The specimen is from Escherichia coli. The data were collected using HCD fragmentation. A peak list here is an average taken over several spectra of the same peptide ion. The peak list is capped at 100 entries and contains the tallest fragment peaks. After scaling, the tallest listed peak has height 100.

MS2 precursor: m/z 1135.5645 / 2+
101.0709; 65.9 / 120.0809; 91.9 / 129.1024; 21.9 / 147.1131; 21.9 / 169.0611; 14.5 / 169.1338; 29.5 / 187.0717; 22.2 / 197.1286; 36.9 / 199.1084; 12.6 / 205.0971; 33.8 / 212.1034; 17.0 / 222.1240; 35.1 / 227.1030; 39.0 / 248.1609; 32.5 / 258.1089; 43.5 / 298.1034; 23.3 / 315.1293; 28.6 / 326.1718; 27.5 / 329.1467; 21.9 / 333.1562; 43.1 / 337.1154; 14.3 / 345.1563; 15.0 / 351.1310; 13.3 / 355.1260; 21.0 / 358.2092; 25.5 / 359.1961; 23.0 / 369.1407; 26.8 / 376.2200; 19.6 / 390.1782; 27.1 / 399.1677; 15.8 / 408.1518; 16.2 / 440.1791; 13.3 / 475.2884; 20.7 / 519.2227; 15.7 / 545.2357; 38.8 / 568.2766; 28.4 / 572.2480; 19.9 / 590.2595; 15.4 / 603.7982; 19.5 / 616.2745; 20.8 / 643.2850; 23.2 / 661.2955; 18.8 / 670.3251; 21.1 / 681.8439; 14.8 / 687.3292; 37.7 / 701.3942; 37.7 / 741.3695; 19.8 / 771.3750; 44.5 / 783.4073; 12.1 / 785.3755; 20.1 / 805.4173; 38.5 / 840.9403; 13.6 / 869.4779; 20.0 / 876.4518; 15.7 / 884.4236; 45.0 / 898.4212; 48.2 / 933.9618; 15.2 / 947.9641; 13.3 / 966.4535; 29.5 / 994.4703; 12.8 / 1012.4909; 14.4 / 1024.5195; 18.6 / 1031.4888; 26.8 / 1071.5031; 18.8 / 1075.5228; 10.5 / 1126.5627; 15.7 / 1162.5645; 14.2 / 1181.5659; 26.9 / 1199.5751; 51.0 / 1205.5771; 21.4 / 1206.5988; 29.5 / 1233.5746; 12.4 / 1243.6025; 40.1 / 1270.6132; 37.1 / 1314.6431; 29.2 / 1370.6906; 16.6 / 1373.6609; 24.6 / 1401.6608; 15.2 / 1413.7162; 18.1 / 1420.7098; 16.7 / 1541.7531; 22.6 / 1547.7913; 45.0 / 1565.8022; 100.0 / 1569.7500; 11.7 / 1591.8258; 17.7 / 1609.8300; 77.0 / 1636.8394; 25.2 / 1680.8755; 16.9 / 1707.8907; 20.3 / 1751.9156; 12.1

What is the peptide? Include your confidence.
FGQGEAAPVVAPAPAPAPEVQTK with a potassium ion in place of a proton (+37.956 Da) (unlocalised) (confidence 0.99)

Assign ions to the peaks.
immonium Q (101.0709), immonium F (120.0809), y1-H2O (129.1024), y1 (147.1131), b2 (205.0971), y2 (248.1609), GEA internal (258.1089), QGE internal (315.1293), GEAA internal (329.1467), b3 (333.1562), y3-H2O (358.2092), y3-NH3 (359.1961), y3 (376.2200), b4 (390.1782), y4 (475.2884), b5 (519.2227), b6-H2O (572.2480), b6 (590.2595), b7-H2O (643.2850), b7 (661.2955), y16 2+ (805.4173), y17 2+ (840.9403), y18 2+ (876.4518), y21-H2O 2+ (1024.5195), y10 (1075.5228), prec-H2O 2+ (1126.5627), y12 (1243.6025), y13 (1314.6431), y14 (1413.7162), y16-H2O (1591.8258), y16 (1609.8300), y17 (1680.8755), y18 (1751.9156)

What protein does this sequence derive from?
Outer membrane protein A (ompA, P0A910), residues 191 to 213.

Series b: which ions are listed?
b2, b3, b4, b5, b6 and b7.

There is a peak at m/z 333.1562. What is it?
For m/z 333.1562, the assignment is b3: the first 3 residues (FGQ), charge 1+.

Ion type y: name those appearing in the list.
y1, y2, y3, y4, y10, y12, y13, y14, y16, y17 and y18.